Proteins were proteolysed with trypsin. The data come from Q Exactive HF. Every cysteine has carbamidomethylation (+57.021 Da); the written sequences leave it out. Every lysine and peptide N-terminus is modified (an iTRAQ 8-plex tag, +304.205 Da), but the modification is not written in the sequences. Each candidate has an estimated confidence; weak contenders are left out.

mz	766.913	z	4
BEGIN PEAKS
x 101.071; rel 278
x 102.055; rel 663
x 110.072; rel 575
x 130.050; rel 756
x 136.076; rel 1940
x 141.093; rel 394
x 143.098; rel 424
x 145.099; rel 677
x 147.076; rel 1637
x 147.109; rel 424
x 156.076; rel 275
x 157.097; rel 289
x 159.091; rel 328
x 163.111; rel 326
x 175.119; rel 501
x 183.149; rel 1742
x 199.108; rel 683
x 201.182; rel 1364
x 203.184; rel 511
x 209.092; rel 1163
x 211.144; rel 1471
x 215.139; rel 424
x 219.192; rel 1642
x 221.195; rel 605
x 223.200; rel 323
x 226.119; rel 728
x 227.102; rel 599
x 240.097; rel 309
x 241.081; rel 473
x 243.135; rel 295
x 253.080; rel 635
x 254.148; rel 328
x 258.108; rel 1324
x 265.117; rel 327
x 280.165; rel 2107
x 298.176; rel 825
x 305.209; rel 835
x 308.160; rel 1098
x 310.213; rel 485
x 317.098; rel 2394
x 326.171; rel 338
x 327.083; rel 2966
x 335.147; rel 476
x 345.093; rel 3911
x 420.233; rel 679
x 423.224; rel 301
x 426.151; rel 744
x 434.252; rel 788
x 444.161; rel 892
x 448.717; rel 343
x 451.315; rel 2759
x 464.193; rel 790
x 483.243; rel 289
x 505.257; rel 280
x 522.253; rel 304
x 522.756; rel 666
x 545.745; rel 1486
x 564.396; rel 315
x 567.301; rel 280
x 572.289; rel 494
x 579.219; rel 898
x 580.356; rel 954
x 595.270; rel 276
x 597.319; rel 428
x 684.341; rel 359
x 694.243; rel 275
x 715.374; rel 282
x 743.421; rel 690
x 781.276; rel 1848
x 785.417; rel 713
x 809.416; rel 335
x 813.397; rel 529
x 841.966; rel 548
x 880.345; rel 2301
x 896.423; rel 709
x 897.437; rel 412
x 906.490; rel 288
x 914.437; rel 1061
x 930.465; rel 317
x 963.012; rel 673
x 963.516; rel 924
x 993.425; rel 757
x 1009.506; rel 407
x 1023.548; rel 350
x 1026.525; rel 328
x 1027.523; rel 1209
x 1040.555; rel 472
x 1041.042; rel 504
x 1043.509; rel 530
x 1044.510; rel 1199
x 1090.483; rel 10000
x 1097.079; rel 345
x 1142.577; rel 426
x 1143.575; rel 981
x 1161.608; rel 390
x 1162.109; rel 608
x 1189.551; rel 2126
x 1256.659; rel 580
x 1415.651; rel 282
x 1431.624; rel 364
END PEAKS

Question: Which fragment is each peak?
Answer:
y1 +K	451.315
y2 +E	580.356
y3 +Y	743.421
y10²⁺	785.417
y11²⁺ +L	841.966
y13²⁺ +NQ	963.012
b1 +E	434.252
b2 +Y	597.319
b3 +S	684.341
b4 +E	813.397
b5 +T	914.437
b6 +L	1027.523
b15²⁺	1040.555
b16²⁺ +L	1097.079
b17²⁺ +E	1161.608
b5-H2O	896.423
b6-H2O	1009.506
immonium Q	101.071
immonium E	102.055
immonium Y	136.076
tag ion	305.209
y13²⁺ M+1	963.516
b17²⁺ M+1	1162.109

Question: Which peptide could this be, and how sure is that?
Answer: EYSETLINQLALRDELEYEK
Confidence: 99%
Could also be: none in contention

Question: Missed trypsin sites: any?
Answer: 1 found, after R13.

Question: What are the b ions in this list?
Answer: b1, b2, b3, b4, b5, b6, b15, b16 and b17.

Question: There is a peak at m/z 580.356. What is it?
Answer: The ion at m/z 580.356 is y2, corresponding to the last 2 residues (EK), charge 1+.

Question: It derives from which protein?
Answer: Putative fasciculation and elongation protein zeta-2 (C7M84_005001, A0A3R7PM47), residues 9 to 28.